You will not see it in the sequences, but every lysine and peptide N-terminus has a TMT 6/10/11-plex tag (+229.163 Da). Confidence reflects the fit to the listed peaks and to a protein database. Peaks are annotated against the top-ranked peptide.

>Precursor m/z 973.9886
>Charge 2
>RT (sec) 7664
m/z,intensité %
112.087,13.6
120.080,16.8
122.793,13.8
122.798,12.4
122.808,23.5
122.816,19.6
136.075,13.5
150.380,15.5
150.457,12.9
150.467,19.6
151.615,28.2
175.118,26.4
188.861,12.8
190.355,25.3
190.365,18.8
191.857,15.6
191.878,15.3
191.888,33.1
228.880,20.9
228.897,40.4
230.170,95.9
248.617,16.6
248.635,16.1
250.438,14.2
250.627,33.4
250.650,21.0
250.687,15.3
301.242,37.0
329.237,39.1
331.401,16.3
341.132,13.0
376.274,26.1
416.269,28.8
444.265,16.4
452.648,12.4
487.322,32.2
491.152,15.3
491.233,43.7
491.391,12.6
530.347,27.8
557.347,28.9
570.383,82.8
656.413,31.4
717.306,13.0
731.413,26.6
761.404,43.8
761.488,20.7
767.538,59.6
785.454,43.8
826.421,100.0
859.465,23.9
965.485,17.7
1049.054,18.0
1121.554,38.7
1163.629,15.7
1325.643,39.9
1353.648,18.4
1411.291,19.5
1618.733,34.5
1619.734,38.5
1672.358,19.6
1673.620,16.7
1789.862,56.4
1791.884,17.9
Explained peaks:
* 112.09 = immonium R-NH3
* 120.08 = immonium F
* 136.08 = immonium Y
* 175.12 = y1
* 230.17 = cleaved tag
* 301.24 = a1
* 329.24 = b1
* 416.27 = b2
* 731.41 = b5
* 826.42 = y7
* 859.47 = b6
* 965.49 = p-NH3 2+
* 1121.55 = b8
* 1325.64 = b10
* 1618.73 = y14
* 1619.73 = y14 isotope
Top hit: VSSVEQFDGFGNLYR
Certainty: 0.90
Mods: only the fixed ones
Elemental formula: C85[13C]4H132N21[15N]O27
Calculated mass: 1945.9737 Da
Mass error: -5.7 ppm
Intensity explained: 34%
Bonds covered: 7 of 14
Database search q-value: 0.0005
Neutral mass: 1945.963 Da

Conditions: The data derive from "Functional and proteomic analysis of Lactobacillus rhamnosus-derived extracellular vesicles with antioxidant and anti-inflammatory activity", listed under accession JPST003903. Taxon: Lacticaseibacillus rhamnosus. Experimental condition: strain: BS-Pro-8 (KCTC 15876BP); material: bacterial vesicles (extracellular vesicles and cell-derived vesicles, pooled); method: TMT 6-plex, nano-LC C18, Orbitrap Exploris 480; tmt channels: extracellular vesicles and cell-derived vesicles. The protein sample was treated with trypsin for digestion. The method of fragmentation was HCD.